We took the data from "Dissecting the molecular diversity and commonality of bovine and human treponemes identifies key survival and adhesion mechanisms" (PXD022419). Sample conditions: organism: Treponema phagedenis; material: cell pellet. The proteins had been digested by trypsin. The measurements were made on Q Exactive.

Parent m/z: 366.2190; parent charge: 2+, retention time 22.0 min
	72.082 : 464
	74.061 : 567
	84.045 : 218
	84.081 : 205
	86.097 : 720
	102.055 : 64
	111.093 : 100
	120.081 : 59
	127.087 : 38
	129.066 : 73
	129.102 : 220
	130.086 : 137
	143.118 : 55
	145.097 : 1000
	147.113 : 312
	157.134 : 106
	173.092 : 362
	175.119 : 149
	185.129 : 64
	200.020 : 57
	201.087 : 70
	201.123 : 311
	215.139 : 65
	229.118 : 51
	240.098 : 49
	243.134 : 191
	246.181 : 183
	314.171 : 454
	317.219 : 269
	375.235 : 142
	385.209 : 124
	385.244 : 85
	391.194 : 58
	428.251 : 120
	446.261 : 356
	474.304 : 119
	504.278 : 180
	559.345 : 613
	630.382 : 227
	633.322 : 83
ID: TAIEAVK [very strong]
Mass error: +1.3 ppm; Matched intensity: 82%; Bond coverage: 6 of 6; Precursor neutral mass: 730.423 Da; Residues the ladder does not order: none
Labelled peaks: imm(V) = 72.082; a1+ = 74.061; imm(E-H2O) = 84.045; imm(K-NH3) = 84.081; imm(L/I) = 86.097; imm(E) = 102.055; y1-H2O+ = 129.102; y1-NH3+ = 130.086; a2+ = 145.097; y1+ = 147.113; internal AI-CO = 157.134; b2+ = 173.092; internal AI = 185.129; internal EA = 201.087; internal IE-CO = 215.139; internal IE = 243.134; y2+ = 246.181; internal AIE = 314.171; y3+ = 317.219; internal AIEA = 385.209; y4-H2O+ = 428.251; y4+ = 446.261; y5+ = 559.345; y6+ = 630.382